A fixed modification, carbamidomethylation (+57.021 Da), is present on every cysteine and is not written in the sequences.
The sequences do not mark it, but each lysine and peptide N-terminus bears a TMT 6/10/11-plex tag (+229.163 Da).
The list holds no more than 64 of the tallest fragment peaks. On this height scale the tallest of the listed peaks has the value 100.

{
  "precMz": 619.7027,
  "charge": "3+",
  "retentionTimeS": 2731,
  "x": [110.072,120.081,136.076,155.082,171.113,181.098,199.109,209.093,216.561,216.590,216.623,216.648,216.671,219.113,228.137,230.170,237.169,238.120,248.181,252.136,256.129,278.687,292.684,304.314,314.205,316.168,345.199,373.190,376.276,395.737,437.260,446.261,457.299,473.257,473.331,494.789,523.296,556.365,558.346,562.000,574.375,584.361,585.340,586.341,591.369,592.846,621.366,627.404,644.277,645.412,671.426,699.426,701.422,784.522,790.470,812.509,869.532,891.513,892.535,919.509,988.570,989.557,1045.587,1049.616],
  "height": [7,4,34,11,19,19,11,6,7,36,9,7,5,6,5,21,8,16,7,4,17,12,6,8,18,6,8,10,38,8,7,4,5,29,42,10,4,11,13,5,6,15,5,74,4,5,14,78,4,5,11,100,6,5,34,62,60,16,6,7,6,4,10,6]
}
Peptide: unknown
Neutral mass: 1856.086 Da

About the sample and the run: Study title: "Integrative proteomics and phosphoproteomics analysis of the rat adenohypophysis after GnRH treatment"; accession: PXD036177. organism=Rattus norvegicus. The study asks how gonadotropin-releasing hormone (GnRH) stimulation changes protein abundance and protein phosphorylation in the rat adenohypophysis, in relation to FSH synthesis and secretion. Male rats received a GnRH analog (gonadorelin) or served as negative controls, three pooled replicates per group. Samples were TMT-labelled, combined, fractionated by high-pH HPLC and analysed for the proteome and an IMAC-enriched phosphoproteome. The sample: material: adenohypophysis; multiplexed conditions: negative control and GnRH (gonadorelin) treated. Cleavage enzyme: trypsin. MS/MS on Q Exactive HF, fragmentation by HCD.